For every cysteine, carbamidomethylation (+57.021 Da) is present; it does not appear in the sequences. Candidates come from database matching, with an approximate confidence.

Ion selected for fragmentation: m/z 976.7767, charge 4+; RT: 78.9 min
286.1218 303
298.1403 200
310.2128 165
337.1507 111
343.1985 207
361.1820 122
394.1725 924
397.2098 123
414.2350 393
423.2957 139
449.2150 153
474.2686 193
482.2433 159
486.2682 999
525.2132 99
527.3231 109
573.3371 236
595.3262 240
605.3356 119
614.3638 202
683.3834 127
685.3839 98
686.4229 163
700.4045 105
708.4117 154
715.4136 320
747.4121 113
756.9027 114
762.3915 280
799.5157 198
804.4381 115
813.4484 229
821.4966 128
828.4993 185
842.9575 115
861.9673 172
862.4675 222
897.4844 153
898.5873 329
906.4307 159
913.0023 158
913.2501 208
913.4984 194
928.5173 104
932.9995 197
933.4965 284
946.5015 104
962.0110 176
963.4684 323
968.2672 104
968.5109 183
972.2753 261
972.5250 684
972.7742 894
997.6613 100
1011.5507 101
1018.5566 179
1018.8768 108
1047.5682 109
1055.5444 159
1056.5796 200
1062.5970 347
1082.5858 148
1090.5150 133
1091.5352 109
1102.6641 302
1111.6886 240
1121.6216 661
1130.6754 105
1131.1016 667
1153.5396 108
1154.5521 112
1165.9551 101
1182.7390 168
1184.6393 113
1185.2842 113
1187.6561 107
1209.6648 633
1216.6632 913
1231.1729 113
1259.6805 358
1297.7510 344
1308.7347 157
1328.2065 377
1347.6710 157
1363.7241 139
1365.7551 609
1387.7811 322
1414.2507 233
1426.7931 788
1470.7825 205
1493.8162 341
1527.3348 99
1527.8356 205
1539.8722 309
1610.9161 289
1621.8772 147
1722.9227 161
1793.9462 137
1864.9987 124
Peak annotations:
int PGM: 286.1218
int PEA: 298.1403
int PVI: 310.2128
b3-NH3: 337.1507
int VAAT: 343.1985
b4-NH3: 394.1725
int PEAV: 397.2098
int PVII: 423.2957
int PGMPV: 482.2433
y4: 486.2682
b5-NH3: 525.2132
int PGMPVI: 595.3262
y10²⁺: 605.3356
y5: 614.3638
y12²⁺: 683.3834
y6: 715.4136
y13²⁺: 747.4121
b15-H2O²⁺: 756.9027
b16-H2O²⁺: 813.4484
y7: 828.4993
y15²⁺: 861.9673
b17-NH3²⁺: 862.4675
y16²⁺: 897.4844
y17²⁺: 932.9995
y17²⁺+i: 933.4965
b19-H2O²⁺: 962.0110
precursor-H2O⁴⁺: 972.2753
precursor-NH3⁴⁺: 972.5250
precursor-NH3⁴⁺+i: 972.7742
b20-H2O²⁺: 1011.5507
y29³⁺: 1018.5566
y29³⁺+i: 1018.8768
b21-NH3²⁺: 1047.5682
y9: 1062.5970
y20²⁺: 1082.5858
y32³⁺: 1121.6216
y21²⁺: 1131.1016
y22²⁺: 1187.6561
y10: 1209.6648
y35³⁺: 1216.6632
y23²⁺: 1231.1729
y24²⁺: 1259.6805
y11: 1308.7347
y25²⁺: 1328.2065
y26²⁺: 1363.7241
y12: 1365.7551
y27²⁺: 1414.2507
y28²⁺: 1470.7825
y13: 1493.8162
y29²⁺: 1527.3348
y29²⁺+i: 1527.8356
y14: 1621.8772
y15: 1722.9227
y16: 1793.9462
y17: 1864.9987
Ranked matches:
1. QQPGMPVIILTAHGSIPEAVAATQQGVFSFLTKPVDR: 0.99
Theoretical neutral mass: 3903.0717 Da; Intensity explained: 64%; Protein's organism: Photorhabdus laumondii; Measured neutral mass: 3903.078 Da; Order taken from the database: P3-M5, P6-I8, E18-V20, S29-F30, P34-R37

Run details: The sample material stems from Photorhabdus laumondii. Protease: trypsin. Instrument: Q Exactive.